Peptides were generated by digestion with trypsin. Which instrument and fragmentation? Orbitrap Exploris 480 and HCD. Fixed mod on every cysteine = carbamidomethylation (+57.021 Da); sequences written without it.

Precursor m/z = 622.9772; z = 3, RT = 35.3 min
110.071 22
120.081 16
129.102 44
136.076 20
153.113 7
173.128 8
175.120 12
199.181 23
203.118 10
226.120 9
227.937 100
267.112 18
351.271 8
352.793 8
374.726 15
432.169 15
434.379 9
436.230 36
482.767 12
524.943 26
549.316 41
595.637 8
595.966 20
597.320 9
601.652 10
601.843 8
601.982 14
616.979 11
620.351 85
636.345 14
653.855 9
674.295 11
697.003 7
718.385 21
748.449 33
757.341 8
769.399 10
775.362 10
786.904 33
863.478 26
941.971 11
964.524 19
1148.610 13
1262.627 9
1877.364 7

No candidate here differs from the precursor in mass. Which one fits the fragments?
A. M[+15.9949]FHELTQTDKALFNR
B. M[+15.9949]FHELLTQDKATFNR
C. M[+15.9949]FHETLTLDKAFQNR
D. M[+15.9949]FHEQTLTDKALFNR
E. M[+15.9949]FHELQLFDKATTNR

M[+15.9949]FHELTQTDKALFNR, labeled A. Matching b and y ions: 15 for A, 8 for B, 5 for C, 13 for D and 7 for E.

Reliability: secure
Annotated peaks: 110.071: imm. H, 120.081: imm. F, 175.120: y1, 267.112: a2, 374.726: y6^2+, 432.169: b3, 436.230: y3, 482.767: y8^2+, 524.943: y13^3+, 549.316: y4, 597.320: y10^2+, 616.979: parent-H2O^3+, 620.351: y5, 653.855: y11^2+, 674.295: b5, 718.385: y12^2+, 748.449: y6, 757.341: b6-H2O, 786.904: y13^2+, 863.478: y7, 964.524: y8